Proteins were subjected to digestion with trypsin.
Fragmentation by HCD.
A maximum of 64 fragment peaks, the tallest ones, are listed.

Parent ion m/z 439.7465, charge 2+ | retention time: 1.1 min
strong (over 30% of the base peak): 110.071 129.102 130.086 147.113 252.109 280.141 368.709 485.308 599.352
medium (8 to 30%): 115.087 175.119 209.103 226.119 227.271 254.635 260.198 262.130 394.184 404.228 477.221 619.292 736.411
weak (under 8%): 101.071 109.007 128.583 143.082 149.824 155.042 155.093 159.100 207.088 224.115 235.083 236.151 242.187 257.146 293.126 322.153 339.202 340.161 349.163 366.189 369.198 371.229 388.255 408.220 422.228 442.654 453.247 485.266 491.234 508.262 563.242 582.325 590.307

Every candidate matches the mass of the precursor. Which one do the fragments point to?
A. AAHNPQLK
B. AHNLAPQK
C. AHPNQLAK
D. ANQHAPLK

A; AAHNPQLK.

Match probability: 99%
Peak assignments: 101.071 immonium Q, 110.071 immonium H, 115.087 a2, 129.102 y1-H2O, 130.086 y1-NH3, 143.082 b2, 147.113 y1, 209.103 int AH, 224.115 int HN-CO, 226.119 int PQ, 242.187 y2-H2O, 252.109 int HN, 260.198 y2, 262.130 b3-H2O, 280.141 b3, 339.202 int PQL, 340.161 int NPQ, 349.163 int HNP, 366.189 a4, 368.709 y6(2+), 371.229 y3-NH3, 388.255 y3, 394.184 b4, 404.228 y7(2+), 453.247 int NPQL, 477.221 int HNPQ, 485.308 y4, 491.234 b5, 582.325 y5-NH3, 599.352 y5, 619.292 b6, 736.411 y6